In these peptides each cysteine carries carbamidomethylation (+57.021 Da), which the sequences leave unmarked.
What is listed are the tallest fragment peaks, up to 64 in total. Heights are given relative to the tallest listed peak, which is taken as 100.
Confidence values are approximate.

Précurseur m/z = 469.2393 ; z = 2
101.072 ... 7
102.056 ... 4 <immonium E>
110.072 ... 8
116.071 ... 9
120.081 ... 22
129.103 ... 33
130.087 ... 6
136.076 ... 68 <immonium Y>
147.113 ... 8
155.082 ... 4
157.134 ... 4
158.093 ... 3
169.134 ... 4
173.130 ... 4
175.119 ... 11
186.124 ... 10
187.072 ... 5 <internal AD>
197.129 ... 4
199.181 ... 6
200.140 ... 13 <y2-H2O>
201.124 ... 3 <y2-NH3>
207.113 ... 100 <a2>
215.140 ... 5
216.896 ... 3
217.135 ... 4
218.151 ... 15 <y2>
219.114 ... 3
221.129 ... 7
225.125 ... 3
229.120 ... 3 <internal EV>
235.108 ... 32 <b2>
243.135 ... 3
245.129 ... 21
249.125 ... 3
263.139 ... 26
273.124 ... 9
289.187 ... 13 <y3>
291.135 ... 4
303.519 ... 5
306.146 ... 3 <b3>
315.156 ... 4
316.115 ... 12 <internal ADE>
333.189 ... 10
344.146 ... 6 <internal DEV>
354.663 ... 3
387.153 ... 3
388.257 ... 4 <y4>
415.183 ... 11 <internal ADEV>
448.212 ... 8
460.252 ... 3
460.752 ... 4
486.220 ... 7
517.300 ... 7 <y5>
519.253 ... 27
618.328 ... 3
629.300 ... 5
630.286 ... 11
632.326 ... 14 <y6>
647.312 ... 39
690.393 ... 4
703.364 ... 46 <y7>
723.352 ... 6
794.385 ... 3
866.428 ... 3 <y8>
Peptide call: AYADEVAKA (99%)
Modified residues: none; Calculated monoisotopic mass: 936.4553 Da; Intensity explained: 49%; Bond coverage: 7 of 8; From protein: Bifunctional 4-hydroxy-2-oxoglutarate aldolase/2-dehydro-3-deoxy-phosphogluconate aldolase (KB449_20960, A0ABT6TNF5)

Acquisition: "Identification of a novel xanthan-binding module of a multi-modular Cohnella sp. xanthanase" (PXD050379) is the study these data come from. Sample from Cohnella sp. The sample: strain: 56 VKM B-36720; genome: JAZDQE000000000; material: culture supernatant (secretome); extract: in-gel tryptic digest. The sample was digested using trypsin. The spectra come from Q Exactive HF, and fragmentation was by HCD.